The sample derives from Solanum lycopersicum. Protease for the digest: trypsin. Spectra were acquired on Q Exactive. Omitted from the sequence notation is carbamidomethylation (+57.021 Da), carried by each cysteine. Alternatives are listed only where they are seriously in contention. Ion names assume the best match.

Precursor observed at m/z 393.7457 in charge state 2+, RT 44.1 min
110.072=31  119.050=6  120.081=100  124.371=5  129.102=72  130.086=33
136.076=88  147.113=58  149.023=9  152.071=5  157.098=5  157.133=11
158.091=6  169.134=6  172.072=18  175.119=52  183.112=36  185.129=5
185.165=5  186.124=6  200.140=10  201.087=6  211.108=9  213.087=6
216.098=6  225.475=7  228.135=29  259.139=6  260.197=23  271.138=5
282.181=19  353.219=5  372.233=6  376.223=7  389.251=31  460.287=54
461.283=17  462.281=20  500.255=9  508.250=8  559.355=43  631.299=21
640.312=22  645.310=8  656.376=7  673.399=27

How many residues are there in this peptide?
7 residues long.

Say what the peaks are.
{"158.091": "y1-NH3", "175.119": "y1", "200.140": "a2", "211.108": "b2-NH3", "228.135": "b2", "259.139": "y2-NH3", "389.251": "y3", "460.287": "y4", "559.355": "y5", "656.376": "y6-NH3", "673.399": "y6"}

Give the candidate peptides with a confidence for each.
LNVALTR (high)

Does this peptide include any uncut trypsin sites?
No.